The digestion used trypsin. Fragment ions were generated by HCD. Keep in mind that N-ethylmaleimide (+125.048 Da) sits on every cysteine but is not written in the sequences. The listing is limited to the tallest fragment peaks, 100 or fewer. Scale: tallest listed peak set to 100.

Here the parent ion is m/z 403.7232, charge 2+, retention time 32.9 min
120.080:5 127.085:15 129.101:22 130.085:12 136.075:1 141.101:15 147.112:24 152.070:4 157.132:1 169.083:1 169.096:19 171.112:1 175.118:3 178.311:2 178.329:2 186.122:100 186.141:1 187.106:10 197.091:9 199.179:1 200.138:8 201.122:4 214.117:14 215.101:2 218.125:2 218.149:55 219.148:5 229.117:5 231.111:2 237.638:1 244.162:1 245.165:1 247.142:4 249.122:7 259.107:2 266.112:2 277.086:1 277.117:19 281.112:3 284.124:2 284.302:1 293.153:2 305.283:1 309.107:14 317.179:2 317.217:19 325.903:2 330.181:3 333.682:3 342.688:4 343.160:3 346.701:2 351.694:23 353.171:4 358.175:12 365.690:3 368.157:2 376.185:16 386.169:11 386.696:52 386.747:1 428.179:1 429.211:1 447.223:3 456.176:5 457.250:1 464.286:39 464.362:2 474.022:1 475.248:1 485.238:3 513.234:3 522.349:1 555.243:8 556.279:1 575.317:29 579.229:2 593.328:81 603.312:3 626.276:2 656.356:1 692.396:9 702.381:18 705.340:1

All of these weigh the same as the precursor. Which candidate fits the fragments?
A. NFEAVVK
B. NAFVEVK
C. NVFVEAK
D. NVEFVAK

Select D (NVEFVAK). b and y ions matched to peaks: 3 for A, 3 for B, 6 for C and 9 for D.

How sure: 0.99
Fragment assignments:
120.08 → F immonium
129.10 → y1-18
130.09 → y1-17
147.11 → y1
171.11 → VA internal
186.12 → a2
197.09 → b2-17
200.14 → y2-18
201.12 → y2-17
214.12 → b2
218.15 → y2
219.15 → FV-28 internal
229.12 → VE internal
247.14 → FV internal
249.12 → EF-28 internal
259.11 → EF-18 internal
277.12 → EF internal
317.22 → y3
343.16 → b3
346.70 → y6^2+
358.18 → VEF-18 internal
376.19 → VEF internal
447.22 → EFVA internal
464.29 → y4
575.32 → y5-18
593.33 → y5
692.40 → y6